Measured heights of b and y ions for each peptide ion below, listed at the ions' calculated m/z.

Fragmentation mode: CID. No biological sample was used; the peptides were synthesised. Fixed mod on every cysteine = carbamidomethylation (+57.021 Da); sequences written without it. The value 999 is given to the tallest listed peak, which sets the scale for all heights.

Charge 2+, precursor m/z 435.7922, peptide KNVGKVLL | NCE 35
132.10   30 <y1>
243.15   60 <b2>
245.19   230 <y2>
313.70   30 <b6++>
342.21   220 <b3>
344.25   30 <y3>
370.24   589 <b7++>
371.74   10 <y7++>
399.24   130 <b4>
472.35   20 <y4>
527.33   270 <b5>
529.37   330 <y5>
626.40   240 <b6>
628.44   310 <y6>
739.48   120 <b7>
742.48   999 <y7>

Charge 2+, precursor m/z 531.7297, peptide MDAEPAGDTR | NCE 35
247.07   80 <b2>
276.17   90 <y2>
308.66   40 <y6++>
318.11   110 <b3>
447.15   450 <b4>
448.22   100 <y4>
519.25   20 <y5>
615.24   30 <b6>
616.30   999 <y6>
745.35   70 <y7>
787.29   70 <b8>
816.38   150 <y8>
931.41   50 <y9>

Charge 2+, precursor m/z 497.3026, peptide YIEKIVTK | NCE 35
147.11   20 <y1>
230.66   20 <y4++>
248.16   70 <y2>
277.15   150 <b2>
347.23   50 <y3>
359.23   20 <y6++>
406.20   30 <b3>
415.77   120 <y7++>
460.31   90 <y4>
534.29   20 <b4>
588.41   170 <y5>
647.38   40 <b5>
717.45   999 <y6>
746.44   90 <b6>
830.53   80 <y7>
847.49   90 <b7>

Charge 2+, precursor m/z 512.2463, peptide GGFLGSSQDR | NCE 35
175.12   20 <y1>
262.12   280 <b3>
290.15   50 <y2>
375.20   270 <b4>
381.69   70 <y7++>
418.20   60 <y3>
432.22   140 <b5>
455.22   100 <y8++>
483.74   10 <y9++>
505.24   130 <y4>
592.27   230 <y5>
606.29   20 <b7>
649.29   999 <y6>
734.35   30 <b8>
762.37   150 <y7>
849.37   20 <b9>

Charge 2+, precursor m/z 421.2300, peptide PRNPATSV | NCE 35
205.12   644 <y2>
254.16   140 <b2>
268.65   64 <b5++>
306.17   236 <y3>
319.17   204 <b6++>
362.69   752 <b7++>
368.20   183 <b3>
372.70   54 <y7++>
377.20   32 <y4>
465.26   11 <b4>
474.26   183 <y5>
536.29   709 <b5>
588.30   64 <y6>
637.34   999 <b6>
724.37   236 <b7>
744.40   21 <y7>